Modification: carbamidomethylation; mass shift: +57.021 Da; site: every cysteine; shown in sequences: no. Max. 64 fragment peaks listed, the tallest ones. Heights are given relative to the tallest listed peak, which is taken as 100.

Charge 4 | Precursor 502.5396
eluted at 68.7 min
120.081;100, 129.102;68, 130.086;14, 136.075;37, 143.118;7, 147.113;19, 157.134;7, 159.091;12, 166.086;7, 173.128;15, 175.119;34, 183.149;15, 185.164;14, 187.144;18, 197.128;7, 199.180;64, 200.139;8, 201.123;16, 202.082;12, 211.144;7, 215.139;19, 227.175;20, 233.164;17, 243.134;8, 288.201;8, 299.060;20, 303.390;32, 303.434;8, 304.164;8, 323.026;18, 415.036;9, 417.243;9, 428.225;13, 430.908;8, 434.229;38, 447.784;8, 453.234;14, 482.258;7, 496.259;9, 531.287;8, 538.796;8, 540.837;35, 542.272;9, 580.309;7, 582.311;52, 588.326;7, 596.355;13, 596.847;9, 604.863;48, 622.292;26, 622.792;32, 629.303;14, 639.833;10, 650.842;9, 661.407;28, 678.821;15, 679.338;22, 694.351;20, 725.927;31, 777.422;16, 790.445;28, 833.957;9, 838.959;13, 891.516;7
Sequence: LINSEEIQSVIRPAGPKR
Estimated confidence: almost certain
Lower-ranked matches: none
Mass error: +1.0 ppm
Share of listed intensity explained: 26%
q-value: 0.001
Residues whose order the peaks leave open: S9-V10, I11-K17
Peak annotations: 175.119 is y(1) | 199.180 is a(2) | 227.175 is b(2) | 447.784 is y(8)++ | 540.837 is y(10)++ | 596.355 is y(11)-NH3++ | 604.863 is y(11)++ | 661.407 is y(12)++ | 725.927 is y(13)++ | 790.445 is y(14)++ | 833.957 is y(15)++

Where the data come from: The peptides come from proteins digested with trypsin. The spectra were recorded with HCD fragmentation.